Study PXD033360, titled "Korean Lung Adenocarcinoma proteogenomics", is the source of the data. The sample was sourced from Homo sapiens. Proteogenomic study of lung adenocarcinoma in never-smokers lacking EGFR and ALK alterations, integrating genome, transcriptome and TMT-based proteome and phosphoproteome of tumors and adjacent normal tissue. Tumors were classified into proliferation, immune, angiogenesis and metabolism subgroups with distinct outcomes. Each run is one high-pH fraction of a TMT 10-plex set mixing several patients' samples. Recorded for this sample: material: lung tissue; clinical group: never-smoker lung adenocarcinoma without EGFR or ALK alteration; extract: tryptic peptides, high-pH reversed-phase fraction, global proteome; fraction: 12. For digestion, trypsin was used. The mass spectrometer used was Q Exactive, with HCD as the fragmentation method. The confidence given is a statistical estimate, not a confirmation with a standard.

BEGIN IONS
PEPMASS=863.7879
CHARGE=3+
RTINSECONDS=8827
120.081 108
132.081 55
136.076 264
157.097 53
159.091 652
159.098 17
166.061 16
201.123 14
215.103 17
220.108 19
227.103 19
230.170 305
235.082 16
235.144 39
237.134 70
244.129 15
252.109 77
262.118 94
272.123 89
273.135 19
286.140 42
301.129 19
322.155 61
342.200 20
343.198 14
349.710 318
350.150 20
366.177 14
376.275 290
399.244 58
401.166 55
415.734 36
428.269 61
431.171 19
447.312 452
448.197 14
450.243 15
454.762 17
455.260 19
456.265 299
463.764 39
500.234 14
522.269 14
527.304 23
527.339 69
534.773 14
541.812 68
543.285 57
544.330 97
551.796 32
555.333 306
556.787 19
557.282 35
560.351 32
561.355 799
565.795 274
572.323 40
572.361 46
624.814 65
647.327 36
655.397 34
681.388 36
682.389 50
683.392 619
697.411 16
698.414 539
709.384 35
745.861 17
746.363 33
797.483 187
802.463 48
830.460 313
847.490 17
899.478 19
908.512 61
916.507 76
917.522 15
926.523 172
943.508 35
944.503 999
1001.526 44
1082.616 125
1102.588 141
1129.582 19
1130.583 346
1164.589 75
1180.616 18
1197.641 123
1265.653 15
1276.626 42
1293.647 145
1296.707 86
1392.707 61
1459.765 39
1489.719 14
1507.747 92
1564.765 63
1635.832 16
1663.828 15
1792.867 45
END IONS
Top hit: (tmt)-PEVQFNWYVDGVEVHNAK(tmt) (99%)
Modifications: a TMT 6/10/11-plex tag on the N-terminus and a TMT 6/10/11-plex tag on K18 | Elemental formula: C114[13C]8H179N27[15N]2O33 | Theoretical neutral mass: 2588.3429 Da | Backbone bonds with an ion: 16 of 17 | Observed mass: 2588.342 Da | Termini: one end was not made by the enzyme | Order not shown by the fragments: P1-E2
Matched peaks:
mz,ion
120.081,F immonium
136.076,Y immonium
157.097,GV internal
159.091,W immonium
215.103,VD internal
230.170,cleaved tag
237.134,VH internal
252.109,HN internal
262.118,FN internal
272.123,VDG internal
273.135,NW-CO internal
286.140,GVE internal
301.129,NW internal
322.155,WY-CO internal
349.710,y4^2
350.150,WY internal
366.177,EVH internal
376.275,y1
399.244,y5^2
401.166,DGVE internal
428.269,a2
447.312,y2
448.197,FNW internal
454.762,y6-H2O^2
455.260,y6-H2O^2 isotope
456.265,b2
463.764,y6^2
527.339,a3
541.812,y8^2
544.330,y3-NH3
555.333,b3
561.355,y3
655.397,a4
681.388,y4-NH3
683.392,b4
698.414,y4
797.483,y5
802.463,a5
830.460,b5
908.512,y6-H2O
916.507,a6
926.523,y6
944.503,b6
1082.616,y8
1102.588,a7
1130.583,b7
1180.616,y9-NH3
1197.641,y9
1265.653,a8
1276.626,b8-NH3
1293.647,b8
1296.707,y10
1392.707,b9
1459.765,y11
1489.719,b10-H2O
1507.747,b10
1564.765,b11
1635.832,a12
1663.828,b12
1792.867,b13